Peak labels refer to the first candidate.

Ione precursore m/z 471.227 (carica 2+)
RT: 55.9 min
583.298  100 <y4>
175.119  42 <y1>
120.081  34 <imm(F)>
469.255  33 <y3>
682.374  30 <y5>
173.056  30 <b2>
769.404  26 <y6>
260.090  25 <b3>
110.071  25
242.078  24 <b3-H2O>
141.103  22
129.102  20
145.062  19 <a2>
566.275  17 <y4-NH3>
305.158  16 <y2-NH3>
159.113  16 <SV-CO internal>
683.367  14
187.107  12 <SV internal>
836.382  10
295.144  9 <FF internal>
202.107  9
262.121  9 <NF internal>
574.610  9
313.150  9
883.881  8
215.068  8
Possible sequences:
1. DGSVNFFR | 99%
PTMs: none
Theoretical neutral mass: 940.4403 Da
Intensity explained: 77%
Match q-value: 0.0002
Cleavage: one end was not made by the enzyme
Order not fixed by the main ion series: D1-G2

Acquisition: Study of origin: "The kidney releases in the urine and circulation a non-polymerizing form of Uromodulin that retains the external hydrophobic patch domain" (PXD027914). In terms of species, the sample is from Homo sapiens. The sample: material: urine; method: Orbitrap Exploris 480, FAIMS 3 compensation voltages, 180 min gradient. Protease used: trypsin. Fragmentation: HCD.